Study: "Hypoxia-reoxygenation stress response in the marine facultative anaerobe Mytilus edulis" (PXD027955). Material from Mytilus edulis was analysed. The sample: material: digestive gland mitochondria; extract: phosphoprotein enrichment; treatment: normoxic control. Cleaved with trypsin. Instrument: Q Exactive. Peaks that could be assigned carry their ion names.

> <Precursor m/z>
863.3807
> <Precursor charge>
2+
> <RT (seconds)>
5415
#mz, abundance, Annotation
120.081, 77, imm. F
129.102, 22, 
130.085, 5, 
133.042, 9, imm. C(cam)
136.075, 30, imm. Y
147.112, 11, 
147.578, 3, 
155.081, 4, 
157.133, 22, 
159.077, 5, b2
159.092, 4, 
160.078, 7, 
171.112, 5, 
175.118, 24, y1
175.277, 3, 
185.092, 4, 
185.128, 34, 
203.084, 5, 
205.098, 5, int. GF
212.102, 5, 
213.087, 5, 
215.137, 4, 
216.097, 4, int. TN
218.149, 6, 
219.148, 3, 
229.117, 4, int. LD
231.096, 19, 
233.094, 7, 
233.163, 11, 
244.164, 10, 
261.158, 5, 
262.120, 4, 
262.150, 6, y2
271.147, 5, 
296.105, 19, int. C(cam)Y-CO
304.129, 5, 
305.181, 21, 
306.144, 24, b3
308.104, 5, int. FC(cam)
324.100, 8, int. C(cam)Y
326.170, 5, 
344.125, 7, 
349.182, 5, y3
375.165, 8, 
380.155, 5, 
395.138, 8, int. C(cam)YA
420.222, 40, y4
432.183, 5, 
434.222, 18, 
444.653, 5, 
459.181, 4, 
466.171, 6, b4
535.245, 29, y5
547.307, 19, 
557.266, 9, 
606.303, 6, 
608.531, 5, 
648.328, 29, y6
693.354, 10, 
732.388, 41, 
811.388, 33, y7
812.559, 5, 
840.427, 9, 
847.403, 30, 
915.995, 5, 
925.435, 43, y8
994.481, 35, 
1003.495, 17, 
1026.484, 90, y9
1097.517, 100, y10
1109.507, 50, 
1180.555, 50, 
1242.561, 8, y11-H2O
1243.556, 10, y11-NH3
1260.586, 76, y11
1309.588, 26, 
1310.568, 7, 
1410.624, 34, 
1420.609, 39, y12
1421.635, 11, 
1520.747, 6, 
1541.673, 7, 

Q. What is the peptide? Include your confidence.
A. TGFC(cam)YATNYLDASSR [99%]
Likely also present: IAMTEADFDGQLESAK (2+), giving y1 147.112, b2 185.128, y2 218.149, y3 305.181, y4 434.222, y5 547.307, y7 732.388, y9 994.481, y10 1109.507, y12 1309.588, y13 1410.624, y14 1541.673